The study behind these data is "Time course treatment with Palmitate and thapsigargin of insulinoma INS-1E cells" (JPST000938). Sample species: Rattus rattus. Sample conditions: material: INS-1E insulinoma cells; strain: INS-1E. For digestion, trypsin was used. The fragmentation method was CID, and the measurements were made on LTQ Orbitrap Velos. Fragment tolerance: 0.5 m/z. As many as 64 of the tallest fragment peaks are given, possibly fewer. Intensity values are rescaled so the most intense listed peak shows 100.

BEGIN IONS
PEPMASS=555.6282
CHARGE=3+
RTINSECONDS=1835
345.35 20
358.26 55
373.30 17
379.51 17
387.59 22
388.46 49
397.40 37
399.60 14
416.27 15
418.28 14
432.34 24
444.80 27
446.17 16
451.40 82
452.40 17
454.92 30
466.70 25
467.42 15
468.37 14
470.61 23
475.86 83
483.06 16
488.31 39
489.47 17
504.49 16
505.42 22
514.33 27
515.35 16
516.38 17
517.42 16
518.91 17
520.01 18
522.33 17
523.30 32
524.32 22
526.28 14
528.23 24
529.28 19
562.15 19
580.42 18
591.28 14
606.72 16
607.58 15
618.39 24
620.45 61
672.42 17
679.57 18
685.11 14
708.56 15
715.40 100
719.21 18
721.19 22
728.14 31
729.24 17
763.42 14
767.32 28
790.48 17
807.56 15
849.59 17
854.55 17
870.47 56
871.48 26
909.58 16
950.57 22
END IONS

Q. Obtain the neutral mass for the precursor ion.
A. 1663.863 Da, the result of (m/z minus 1.00728) times 3.

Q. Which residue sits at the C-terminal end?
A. Residue: arginine (R).

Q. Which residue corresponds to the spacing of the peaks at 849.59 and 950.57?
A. The gap equals 100.98 and corresponds to threonine (T), which has a residue mass of 101.05.

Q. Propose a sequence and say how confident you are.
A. (+304.21)-SIDTQTPSVQER
Estimated probability: 0.98

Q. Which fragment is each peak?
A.
358.26: y6++
432.34: y3
475.86: b6++
505.42: b2
514.33: y4-NH3 or y9-H2O++
523.30: y9++
618.39: y5
620.45: b3
715.40: y6
849.59: b5
950.57: b6

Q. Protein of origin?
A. Glucocorticoid-induced transcript 1 protein (Glcci1, A0A0G2JU60, Rattus norvegicus), residues 332 to 343.